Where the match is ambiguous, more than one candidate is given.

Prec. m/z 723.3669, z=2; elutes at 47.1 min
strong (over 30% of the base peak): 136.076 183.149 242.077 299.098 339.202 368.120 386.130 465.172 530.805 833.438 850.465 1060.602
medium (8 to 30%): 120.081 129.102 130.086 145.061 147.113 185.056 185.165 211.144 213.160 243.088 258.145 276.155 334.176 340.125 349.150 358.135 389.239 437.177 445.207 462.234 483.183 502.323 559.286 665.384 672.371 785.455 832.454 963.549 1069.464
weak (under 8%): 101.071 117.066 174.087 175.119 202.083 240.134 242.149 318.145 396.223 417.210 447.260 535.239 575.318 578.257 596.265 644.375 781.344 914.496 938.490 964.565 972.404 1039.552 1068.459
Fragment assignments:
- 147.113: y(1)
- 276.155: y(2)
- 389.239: y(3)
- 502.323: y(4)
- 665.384: y(5)
- 850.465: y(7)
- 963.549: y(8)
- 1060.602: y(9)
- 530.805: y(9)^2
- 185.056: b(2)
- 242.077: b(3)
- 299.098: b(4)
- 386.130: b(5)
- 483.183: b(6)
- 596.265: b(7)
- 781.344: b(9)
- 129.102: y(1)-H2O
- 130.086: y(1)-NH3
- 258.145: y(2)-H2O
- 832.454: y(7)-H2O
- 833.438: y(7)-NH3
- 368.120: b(5)-H2O
- 465.172: b(6)-H2O
- 578.257: b(7)-H2O
- 358.135: a(5)
- 117.066: int(GS-CO)
- 145.061: int(GS)
- 183.149: int(PI-CO)
- 202.083: int(GGS)
- 211.144: int(PI)
- 242.149: int(IQ)
- 334.176: int(GYI)
- 339.202: int(PIQ)
- 349.150: int(QGY)
- 396.223: int(PIQG)
- 447.260: int(GYII)
- 462.234: int(IQGY)
- 559.286: int(PIQGY)
- 672.371: int(PIQGYI)
- 101.071: Q immonium
- 136.076: Y immonium
Best match: SN[Ammonia-loss]GGSPIQGYIIEK
Conf.: 0.70
Alternatives: none of these, 0.30
Neutral mass: 1444.719 Da

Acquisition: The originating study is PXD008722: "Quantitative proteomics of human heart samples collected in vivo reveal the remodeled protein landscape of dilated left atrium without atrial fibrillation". The sample was prepared from Homo sapiens. Sample details: material: right atrium biopsy; clinical group: mitral valve regurgitation; fraction: 10. Proteins were cut into peptides with trypsin. Peptides were fragmented with HCD and the spectra were recorded on Q Exactive.